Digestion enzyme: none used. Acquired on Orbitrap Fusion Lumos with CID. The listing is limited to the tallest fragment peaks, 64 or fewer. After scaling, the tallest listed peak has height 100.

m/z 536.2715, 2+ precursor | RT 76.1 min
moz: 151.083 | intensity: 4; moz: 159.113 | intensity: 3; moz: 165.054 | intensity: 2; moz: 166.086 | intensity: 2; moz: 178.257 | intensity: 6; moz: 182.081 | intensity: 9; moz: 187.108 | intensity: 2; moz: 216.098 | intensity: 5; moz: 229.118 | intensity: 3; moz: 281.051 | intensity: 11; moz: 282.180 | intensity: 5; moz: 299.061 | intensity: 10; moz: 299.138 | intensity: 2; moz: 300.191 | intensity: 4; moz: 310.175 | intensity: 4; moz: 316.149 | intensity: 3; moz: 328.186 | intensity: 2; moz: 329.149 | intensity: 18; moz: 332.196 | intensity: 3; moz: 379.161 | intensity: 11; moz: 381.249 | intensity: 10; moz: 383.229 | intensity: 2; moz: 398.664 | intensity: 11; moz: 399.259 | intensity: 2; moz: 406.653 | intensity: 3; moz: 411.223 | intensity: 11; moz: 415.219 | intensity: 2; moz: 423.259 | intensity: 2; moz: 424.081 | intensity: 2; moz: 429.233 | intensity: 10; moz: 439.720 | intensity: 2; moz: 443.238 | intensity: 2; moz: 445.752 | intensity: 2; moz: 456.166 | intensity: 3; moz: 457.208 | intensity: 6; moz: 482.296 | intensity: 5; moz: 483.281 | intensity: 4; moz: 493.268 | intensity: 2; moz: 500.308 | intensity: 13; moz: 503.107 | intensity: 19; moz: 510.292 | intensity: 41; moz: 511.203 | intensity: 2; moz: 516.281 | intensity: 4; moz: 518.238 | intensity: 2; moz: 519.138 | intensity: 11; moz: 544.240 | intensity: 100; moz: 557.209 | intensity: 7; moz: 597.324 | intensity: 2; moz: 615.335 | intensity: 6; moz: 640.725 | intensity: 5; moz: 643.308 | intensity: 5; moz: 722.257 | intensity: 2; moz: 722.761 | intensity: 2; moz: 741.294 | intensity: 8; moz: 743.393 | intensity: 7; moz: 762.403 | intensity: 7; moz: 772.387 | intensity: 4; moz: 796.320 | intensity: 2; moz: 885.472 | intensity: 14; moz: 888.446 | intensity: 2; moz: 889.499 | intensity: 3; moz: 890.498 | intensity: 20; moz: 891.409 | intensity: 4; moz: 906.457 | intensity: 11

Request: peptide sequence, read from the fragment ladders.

The neutral mass of the precursor (m/z 536.2715, 2+) is 1070.528 Da.

The y-ion series, read from the C-terminus, with a start of 19.018 (water plus a proton):
y1 166.086: +147.068 = F
y2 329.149: +163.063 = Y
y3 457.208: +128.059 = Q
y4 544.240: +87.032 = S
y5 643.308: +99.068 = V
Intact peptide (MH+) less the final y ion: 428.23 = residues not identified by this step

For the b series, read from the N-terminus and start from a proton (1.007):
b2 229.118: +228.111 = a gap (could be D + L/I, or E + V, or M + P, in either order)
b3 316.149: +87.031 = S
b4 429.233: +113.084 = L/I
b6 615.335: +186.102 = a gap (could be S + V, in either order)
b7 743.393: +128.058 = Q
b8 906.457: +163.064 = Y
Difference between MH+ less water and the last b ion: 147.07 = F

Together the steps give <gap 228.111>SLVSQYF, with each open stretch written as its mass. I and L are not distinguished.

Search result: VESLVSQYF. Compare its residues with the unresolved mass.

228.111 Da is VE, whose residues add up to 228.111.
Whole peptide: calculated 1070.528 Da, measured 1070.528.

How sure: high
Matched peaks: 166.086 = y1, 216.098 = SQ internal, 229.118 = b2, 316.149 = b3, 329.149 = y2, 379.161 = SQY internal, 411.223 = b4-H2O, 429.233 = b4, 457.208 = y3, 510.292 = b5-H2O, 544.240 = y4, 597.324 = b6-H2O, 615.335 = b6, 643.308 = y5, 743.393 = b7, 888.446 = b8-H2O, 906.457 = b8
Probably mixed in: SVLDSFLKY/2 at m/z 536.29, with 182.081 = y1, 187.108 = b2, 300.191 = b3, 310.175 = y2, 415.219 = b4, 423.259 = y3, 762.403 = b7, 772.387 = y6, 885.472 = y7, 890.498 = b8